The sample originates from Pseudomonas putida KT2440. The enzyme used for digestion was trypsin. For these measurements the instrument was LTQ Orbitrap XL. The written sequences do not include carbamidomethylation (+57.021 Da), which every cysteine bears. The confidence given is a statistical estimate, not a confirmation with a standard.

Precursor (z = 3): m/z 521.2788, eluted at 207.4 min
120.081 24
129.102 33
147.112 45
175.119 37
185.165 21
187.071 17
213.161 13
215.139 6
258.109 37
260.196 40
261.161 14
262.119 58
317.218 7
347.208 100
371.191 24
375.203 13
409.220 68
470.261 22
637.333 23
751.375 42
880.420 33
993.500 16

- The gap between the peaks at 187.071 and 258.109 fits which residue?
  The residue matching the gap of 71.038 is alanine (A), residue mass 71.037.

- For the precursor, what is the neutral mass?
  Subtract 1.00728 from the m/z and multiply the result by 3: 1560.815 Da.

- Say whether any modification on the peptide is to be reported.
  Modifications to report: none.

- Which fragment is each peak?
  175.119 (y1 +R) | 409.220 (y3 +YA) | 637.333 (y5 +DL) | 751.375 (y6 +N) | 880.420 (y7 +E) | 993.500 (y8 +L) | 187.071 (b2 +AD) | 258.109 (b3 +A) | 371.191 (b4 +I) | 470.261 (b5 +V) | 185.165 (int. IV-CO) | 213.161 (int. IV)

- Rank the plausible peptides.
  ADAIVVLENDLYAR
Probability: 99%

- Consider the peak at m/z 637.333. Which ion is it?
  m/z 637.333 is labelled y5, which refers to the last 5 residues (DLYAR), charge 1+.

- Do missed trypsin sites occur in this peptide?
  It has none.

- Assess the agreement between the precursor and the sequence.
  Expected m/z 521.2789; deviation -0.1 ppm.

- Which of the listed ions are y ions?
  y1, y3, y5, y6, y7 and y8.